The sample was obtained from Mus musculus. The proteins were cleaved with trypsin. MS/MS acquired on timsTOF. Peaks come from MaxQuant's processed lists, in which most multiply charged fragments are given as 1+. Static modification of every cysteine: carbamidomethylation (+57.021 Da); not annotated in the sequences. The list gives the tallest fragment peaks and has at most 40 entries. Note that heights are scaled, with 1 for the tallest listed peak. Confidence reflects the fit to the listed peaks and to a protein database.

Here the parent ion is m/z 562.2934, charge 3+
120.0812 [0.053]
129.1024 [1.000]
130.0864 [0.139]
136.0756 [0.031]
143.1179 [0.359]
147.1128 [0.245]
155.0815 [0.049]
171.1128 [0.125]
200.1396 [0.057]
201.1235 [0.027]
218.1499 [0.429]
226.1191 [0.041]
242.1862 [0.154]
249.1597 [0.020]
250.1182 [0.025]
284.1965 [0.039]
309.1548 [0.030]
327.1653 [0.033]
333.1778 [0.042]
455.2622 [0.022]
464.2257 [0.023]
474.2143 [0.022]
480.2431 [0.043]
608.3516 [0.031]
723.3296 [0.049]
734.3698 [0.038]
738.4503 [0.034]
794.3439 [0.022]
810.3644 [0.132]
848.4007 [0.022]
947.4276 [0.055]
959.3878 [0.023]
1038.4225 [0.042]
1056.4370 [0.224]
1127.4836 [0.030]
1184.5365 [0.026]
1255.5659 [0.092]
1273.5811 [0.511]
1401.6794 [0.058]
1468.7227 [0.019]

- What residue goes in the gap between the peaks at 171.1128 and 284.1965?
  Gap 113.0837: leucine or isoleucine (L/I), residue mass 113.0841.

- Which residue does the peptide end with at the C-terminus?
  K, lysine.

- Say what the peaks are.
    147.11 y1+
  218.15 y2+
  333.18 y3+
  480.24 y4+
  723.33 y6+
  810.36 y7+
  947.43 y8+
  474.21 y8++
  1273.58 y12+
  1401.68 y13+
  171.11 b2+
  284.20 b3+
  738.45 b8+
  734.37 b14++
  129.10 y1-H2O+
  130.09 y1-NH3+
  200.14 y2-H2O+
  201.12 y2-NH3+
  1255.57 y12-H2O+
  143.12 a2+
  155.08 internal PG
  226.12 internal PGA
  242.19 internal IK
  327.17 internal PGAT
  464.23 internal PGATH
  120.08 imm F

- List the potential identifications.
  1. GIIKPGATHSNEFDAK	very high

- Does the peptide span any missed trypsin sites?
  No missed cleavages.

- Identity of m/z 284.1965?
  m/z 284.1965 represents b3+, namely the first 3 residues (GII), charge 1+.

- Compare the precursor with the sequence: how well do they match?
  Against the calculated m/z of 562.2933, the error is +0.2 ppm.

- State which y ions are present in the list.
  y1, y2, y3, y4, y6, y7, y8, y12 and y13.